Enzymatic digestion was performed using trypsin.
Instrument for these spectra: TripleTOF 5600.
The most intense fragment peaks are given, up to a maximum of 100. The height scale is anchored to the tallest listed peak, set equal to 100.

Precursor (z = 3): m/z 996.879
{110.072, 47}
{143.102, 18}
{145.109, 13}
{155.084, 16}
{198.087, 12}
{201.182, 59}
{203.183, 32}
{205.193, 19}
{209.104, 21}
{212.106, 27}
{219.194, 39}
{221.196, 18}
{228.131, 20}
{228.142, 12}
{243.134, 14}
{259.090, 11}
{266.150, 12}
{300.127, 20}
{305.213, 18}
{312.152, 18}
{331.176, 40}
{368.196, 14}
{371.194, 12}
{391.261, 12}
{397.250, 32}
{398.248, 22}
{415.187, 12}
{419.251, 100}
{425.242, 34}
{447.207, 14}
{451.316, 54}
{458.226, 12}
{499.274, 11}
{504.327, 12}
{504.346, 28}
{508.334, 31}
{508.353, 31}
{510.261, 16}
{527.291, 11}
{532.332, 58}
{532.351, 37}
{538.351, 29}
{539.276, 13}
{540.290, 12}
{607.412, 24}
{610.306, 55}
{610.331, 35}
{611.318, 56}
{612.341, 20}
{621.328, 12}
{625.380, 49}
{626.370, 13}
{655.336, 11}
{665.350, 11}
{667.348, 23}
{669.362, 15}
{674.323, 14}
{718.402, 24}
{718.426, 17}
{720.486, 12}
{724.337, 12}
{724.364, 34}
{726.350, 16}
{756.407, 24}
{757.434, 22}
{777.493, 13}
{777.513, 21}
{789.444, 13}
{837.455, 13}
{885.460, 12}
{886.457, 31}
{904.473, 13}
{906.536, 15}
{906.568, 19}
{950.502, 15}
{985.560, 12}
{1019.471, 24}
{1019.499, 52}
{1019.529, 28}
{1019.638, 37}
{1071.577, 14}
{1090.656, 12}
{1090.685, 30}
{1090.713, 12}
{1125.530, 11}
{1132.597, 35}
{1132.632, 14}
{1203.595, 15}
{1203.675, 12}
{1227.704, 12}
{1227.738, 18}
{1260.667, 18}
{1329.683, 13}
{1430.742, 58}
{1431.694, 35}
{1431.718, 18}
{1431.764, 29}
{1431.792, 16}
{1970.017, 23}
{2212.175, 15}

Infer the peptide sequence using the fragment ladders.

Precursor m/z 996.879, charge 3+, neutral mass 2987.615 Da.

Here is the y series, read from the C-terminus and starting from water plus a proton (19.018):
y1 451.316: +432.298 = K(+304.21)
y2 508.334: +57.018 = G
y3 607.412: +99.078 = V
y4 720.486: +113.074 = L/I
y5 777.513: +57.027 = G
y6 906.568: +129.055 = E
y7 1019.638: +113.070 = L/I
y8 1090.685: +71.047 = A
y9 1227.738: +137.053 = H
MH+ minus the last y ion: 1760.88 = residues not identified by this step

For the b series, read from the N-terminus and start from a proton (1.007):
b1 419.251: +418.244 = N with the terminal +304.21
b2 532.332: +113.081 = L/I
b3 718.426: +186.094 = W
b4 789.444: +71.018 = A
b5 904.473: +115.029 = perhaps D
b6 1019.499: +115.026 = D
b7 1132.597: +113.098 = L/I
b? 1260.667: +128.070 = perhaps Q, or A + G (order unknown)
b? 2212.175: +951.508 = residues not identified by this step

Joining the ladders at b 1260.667 and y 1227.738: 501.22 = residues not identified by this step

Combined: [+304.2054]-NLWA{115.029}DL{128.070}{501.22}HALEGLVGK[+304.2054]. These steps give only the mass of each gap. Mass does not tell L from I, so L stands for either.

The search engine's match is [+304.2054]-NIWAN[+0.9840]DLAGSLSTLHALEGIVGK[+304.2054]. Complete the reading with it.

115.029: N[+0.9840], 115.027 by calculation
128.070: AG, 128.059 by calculation
501.22: SLSTL, 501.280 by calculation
Peptide mass: 2987.654 Da (calculated).

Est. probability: 0.99
Peak identities: 110.072 = Imm-H; 305.213 = intact tag; 371.194 = internal ALEG; 391.261 = a1; 415.187 = internal AN[+0.9840]DL; 419.251 = b1; 451.316 = y1; 504.346 = a2; 508.334 = y2; 532.332 = b2; 607.412 = y3; 718.426 = b3; 720.486 = y4; 777.513 = y5; 789.444 = b4; 886.457 = b5-H2O; 904.473 = b5; 906.568 = y6; 985.560 = y17^2; 1019.499 = b6; 1019.638 = y7; 1090.685 = y8; 1132.597 = b7; 1203.595 = b8; 1227.738 = y9; 1260.667 = b9; 1329.683 = b10-H2O; 1970.017 = b16; 2212.175 = b18